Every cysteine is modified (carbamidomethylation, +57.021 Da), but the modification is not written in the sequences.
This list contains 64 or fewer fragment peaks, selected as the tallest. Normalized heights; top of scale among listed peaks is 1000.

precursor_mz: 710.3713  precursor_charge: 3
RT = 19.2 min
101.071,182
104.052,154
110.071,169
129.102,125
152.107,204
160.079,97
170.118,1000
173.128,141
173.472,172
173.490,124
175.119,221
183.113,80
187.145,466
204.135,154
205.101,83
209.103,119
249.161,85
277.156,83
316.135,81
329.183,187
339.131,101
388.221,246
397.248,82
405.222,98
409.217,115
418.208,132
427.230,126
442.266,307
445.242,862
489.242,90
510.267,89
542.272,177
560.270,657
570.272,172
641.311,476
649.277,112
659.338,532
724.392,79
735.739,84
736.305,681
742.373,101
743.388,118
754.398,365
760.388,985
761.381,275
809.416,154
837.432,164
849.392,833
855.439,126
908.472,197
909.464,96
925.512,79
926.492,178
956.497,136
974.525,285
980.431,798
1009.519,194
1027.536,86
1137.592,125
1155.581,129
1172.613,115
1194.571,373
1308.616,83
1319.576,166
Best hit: MTTVHAITATQK[+86.0368]TVDGPSGK
Confidence: fairly high
Other possibilities: -
Modifications: hydroxyisobutyrylation on K12; Elemental formula: C90H153N25O32S; Error: +4.1 ppm; Neutral mass: 2128.092 Da; Cleavage: one end was not made by the enzyme; Order taken from the database: M1-H5, P17-S18, G19-K20
Assignments: y2 +GK (204.135) | y4 +PS (388.221) | y5 +G (445.242) | y6 +D (560.270) | y7 +V (659.338) | y8 +T (760.388) | y9 +K[+86.0368] (974.525) | b5 (570.272) | b6 +A (641.311) | b7 +I (754.398) | b8 +T (855.439) | b9 +A (926.492) | b10 +T (1027.536) | b11 +Q (1155.581) | y1-H2O (129.102) | y5-H2O (427.230) | y8-H2O (742.373) | y9-H2O (956.497) | b3-H2O (316.135) | b8-H2O (837.432) | b9-H2O (908.472) | b10-H2O (1009.519) | a2 (205.101) | internal HA (209.103) | imm. Q (101.071) | imm. M (104.052) | imm. H (110.071)

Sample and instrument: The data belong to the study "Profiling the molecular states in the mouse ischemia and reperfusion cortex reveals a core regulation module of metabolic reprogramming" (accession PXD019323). Organism(s): Mus musculus. Protease: trypsin. Run on Q Exactive Plus, fragmented with HCD.